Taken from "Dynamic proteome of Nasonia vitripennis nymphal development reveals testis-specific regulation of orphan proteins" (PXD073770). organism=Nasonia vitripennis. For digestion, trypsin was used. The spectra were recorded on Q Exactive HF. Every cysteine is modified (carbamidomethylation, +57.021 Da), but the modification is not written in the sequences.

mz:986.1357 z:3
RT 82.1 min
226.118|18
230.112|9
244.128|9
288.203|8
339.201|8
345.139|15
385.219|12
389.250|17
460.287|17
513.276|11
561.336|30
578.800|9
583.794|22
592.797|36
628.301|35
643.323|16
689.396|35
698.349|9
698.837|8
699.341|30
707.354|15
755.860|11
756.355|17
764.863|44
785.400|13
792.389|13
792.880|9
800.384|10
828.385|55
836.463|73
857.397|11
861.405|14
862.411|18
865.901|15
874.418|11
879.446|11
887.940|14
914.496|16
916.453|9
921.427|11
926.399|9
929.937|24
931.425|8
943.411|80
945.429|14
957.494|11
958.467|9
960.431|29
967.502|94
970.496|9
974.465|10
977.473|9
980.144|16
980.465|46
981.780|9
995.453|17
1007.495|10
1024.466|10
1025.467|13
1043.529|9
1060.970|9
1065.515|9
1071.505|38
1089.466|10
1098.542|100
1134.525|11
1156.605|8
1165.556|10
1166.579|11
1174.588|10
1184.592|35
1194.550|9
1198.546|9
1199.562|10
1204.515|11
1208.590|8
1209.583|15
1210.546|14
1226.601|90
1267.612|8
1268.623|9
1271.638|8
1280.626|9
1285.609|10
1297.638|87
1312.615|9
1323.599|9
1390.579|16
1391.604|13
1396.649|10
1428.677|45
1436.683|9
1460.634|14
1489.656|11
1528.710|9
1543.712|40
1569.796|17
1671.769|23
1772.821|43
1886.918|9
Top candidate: RVEQDAEDKITQDMAQMMFQTATLR
Confidence: 0.99
Runners-up: -
Mods: none
Elemental formula: C122H202N36O43S3
Calculated mass: 2955.3889 Da
Mass error: -1.2 ppm
Backbone bonds with an ion: 21 of 24
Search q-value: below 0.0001
Source protein: Heat shock protein 83 (100114164, A0A7M7G1R4)
Location: 701-725
Taxon: Nasonia vitripennis
Observed mass: 2955.385 Da
Stretches of unproven order: R1-E3, L24-R25
Identified fragments: {"int(TQ)": 230.112, "int(DK)": 244.128, "y2": 288.203, "int(TQD)": 345.139, "b3": 385.219, "y3": 389.250, "y4": 460.287, "b4": 513.276, "y5": 561.336, "b10-H2O++": 583.794, "b10++": 592.797, "b5": 628.301, "b11++": 643.323, "y6": 689.396, "b12-H2O++": 698.349, "b12-NH3++": 698.837, "b6": 699.341, "b12++": 707.354, "b13-H2O++": 755.860, "b13-NH3++": 756.355, "b13++": 764.863, "a7": 800.384, "b7": 828.385, "y7": 836.463, "b15-NH3++": 857.397, "b15++": 865.901, "b16-NH3++": 921.427, "b16++": 929.937, "b8": 943.411, "y8": 967.502, "p-H2O+++": 980.144, "p-NH3+++": 980.465, "b17++": 995.453, "y17++": 1007.495, "b18++": 1060.970, "b9": 1071.505, "y9": 1098.542, "b10-H2O": 1166.579, "b10": 1184.592, "b20++": 1198.546, "y10-H2O": 1208.590, "y10-NH3": 1209.583, "y10": 1226.601, "b11-H2O": 1267.612, "b11-NH3": 1268.623, "y11-NH3": 1280.626, "y11": 1297.638, "y12": 1428.677, "b13": 1528.710, "y13": 1543.712, "y14": 1671.769, "y15": 1772.821}